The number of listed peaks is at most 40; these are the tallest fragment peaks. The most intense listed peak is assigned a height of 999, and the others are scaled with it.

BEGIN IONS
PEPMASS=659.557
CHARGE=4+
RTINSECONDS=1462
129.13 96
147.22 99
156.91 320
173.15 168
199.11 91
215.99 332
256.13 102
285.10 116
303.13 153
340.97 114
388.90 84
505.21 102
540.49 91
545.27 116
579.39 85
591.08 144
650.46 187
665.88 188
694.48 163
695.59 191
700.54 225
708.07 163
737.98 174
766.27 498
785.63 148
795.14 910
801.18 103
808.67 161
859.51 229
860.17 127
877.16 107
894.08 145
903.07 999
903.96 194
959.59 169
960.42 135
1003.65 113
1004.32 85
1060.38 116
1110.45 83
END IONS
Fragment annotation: 147.22 y1 +K, 591.08 y5, 545.27 y10^2, 708.07 y13^2 +TSH, 808.67 y15^2 +SD, 859.51 y16^2 +T, 903.07 y17^2 +S, 959.59 y18^2 +L, 1060.38 y20^2 +NS, 1110.45 y21^2 +T, 215.99 b2 +SQ, 303.13 b3 +S, 285.10 b3-H2O
Proposed sequence: SQSLTNSLSTSDTSHRGTPSEDEAK
Posterior probability: 99%
Close rivals: none close
Mods: none | Formula: C104H171N33O47 | Monoisotopic mass: 2634.2005 Da | Bond coverage: 12 of 24 | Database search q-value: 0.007 | Neutral mass: 2634.199 Da | Order not shown by the fragments: S1-Q2, N6-S7, S11-D12, T13-H15, R16-S20, E21-A24

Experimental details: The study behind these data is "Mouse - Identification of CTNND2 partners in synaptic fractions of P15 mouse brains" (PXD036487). Material from Mus musculus was analysed. Protease used: trypsin. MS instrument: Orbitrap Fusion | fragmentation: HCD. Fragment masses are of low resolution, good to about 0.5 m/z.